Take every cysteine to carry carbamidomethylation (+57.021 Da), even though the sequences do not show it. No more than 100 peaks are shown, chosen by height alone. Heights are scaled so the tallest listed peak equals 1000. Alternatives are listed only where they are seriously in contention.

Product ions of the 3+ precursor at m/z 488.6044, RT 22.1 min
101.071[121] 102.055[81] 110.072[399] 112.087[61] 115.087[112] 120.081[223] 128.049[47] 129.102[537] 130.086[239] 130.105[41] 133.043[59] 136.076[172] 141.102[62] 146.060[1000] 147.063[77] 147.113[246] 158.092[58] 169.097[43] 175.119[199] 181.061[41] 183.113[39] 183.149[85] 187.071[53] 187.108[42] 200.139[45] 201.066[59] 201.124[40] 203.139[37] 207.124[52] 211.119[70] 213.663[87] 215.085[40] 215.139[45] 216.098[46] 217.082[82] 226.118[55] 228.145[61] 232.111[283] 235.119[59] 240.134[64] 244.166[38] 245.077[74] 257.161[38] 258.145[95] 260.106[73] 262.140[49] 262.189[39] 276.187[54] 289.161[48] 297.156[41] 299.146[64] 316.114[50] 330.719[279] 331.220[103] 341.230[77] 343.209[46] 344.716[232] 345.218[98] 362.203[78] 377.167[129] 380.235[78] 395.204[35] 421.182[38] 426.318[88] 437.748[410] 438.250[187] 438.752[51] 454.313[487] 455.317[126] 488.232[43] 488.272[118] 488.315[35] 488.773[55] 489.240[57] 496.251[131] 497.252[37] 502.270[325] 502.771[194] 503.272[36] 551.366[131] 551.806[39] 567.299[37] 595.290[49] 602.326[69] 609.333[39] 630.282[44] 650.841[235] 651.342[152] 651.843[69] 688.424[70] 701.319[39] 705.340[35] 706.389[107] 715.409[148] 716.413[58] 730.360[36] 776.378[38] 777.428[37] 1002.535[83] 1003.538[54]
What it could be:
#1 ARLLPHADEVSQK	99%
Modified residues: none; Monoisotopic mass: 1462.7892 Da; Mass error: +1.5 ppm; Bonds covered: 10 of 12; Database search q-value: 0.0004; Organism: Equus caballus; Neutral mass: 1462.791 Da; Order not fixed by the main ion series: A1-R2, S11-Q12
Interpreted peaks:
ion	m/z
y1	147.113
y3	362.203
y6	705.340
y7	776.378
b2	228.145
b3	341.230
b4	454.313
b5	551.366
b5(2+)	276.187
b6	688.424
b6(2+)	344.716
b7(2+)	380.235
b8(2+)	437.748
b9(2+)	502.270
b10(2+)	551.806
y1-18	129.102
y1-17	130.086
y2-18	257.161
y2-17	258.145
b2-17	211.119
b12-17(2+)	650.841
a4	426.318
internal ADE	316.114
internal PHAD	421.182
Q immonium	101.071
E immonium	102.055
H immonium	110.072
R-17 immonium	112.087
y1-18 13C	130.105
b6(2+) 13C	345.218
b8(2+) 13C	438.250
b8(2+) 13C2	438.752
b4 13C	455.317
b9(2+) 13C	502.771
b9(2+) 13C2	503.272
b12-17(2+) 13C	651.342
b12-17(2+) 13C2	651.843

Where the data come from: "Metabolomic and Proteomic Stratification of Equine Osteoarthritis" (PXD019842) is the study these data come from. The analysed material came from Equus caballus. Peptides were generated by digestion with trypsin. Note that the instrument was Q Exactive.